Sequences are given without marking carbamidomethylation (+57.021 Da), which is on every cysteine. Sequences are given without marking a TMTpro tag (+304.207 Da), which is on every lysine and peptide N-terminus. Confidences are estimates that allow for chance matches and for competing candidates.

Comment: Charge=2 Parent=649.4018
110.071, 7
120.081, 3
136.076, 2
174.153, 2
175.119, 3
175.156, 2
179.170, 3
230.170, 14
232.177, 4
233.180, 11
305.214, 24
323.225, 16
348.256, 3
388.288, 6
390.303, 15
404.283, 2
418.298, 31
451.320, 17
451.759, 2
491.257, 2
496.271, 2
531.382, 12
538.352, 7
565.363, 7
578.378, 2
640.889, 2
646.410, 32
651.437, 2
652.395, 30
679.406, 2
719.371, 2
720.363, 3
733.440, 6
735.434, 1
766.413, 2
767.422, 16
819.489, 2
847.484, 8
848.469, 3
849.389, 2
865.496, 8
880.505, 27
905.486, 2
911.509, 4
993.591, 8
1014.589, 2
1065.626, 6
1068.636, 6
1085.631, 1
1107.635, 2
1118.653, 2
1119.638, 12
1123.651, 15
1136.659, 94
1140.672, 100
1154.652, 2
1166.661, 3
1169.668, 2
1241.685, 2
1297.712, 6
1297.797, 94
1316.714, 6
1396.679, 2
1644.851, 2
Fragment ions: precursor at 1297.80; b1 at 418.30; y6 at 880.51; whole tag at 305.21; y1 at 451.32; a1 at 390.30; b6 at 847.48; y3 at 565.36; b4 at 733.44; precursor-NH3^2+ at 640.89; a6 at 819.49
Best hit: LSDLGGK (prob. 0.50)

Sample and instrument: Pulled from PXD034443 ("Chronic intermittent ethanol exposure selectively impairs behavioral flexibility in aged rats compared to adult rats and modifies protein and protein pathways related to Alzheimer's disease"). Sample species: Rattus norvegicus. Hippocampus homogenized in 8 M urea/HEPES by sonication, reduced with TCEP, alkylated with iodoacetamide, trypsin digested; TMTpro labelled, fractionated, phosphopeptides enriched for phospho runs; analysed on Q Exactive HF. Sample details: material: hippocampus; time: aged (70 weeks old at start); tmt mix: ethanol gavage and water gavage rats; fraction: 10. Proteins were digested with trypsin. The instrument used was Q Exactive HF.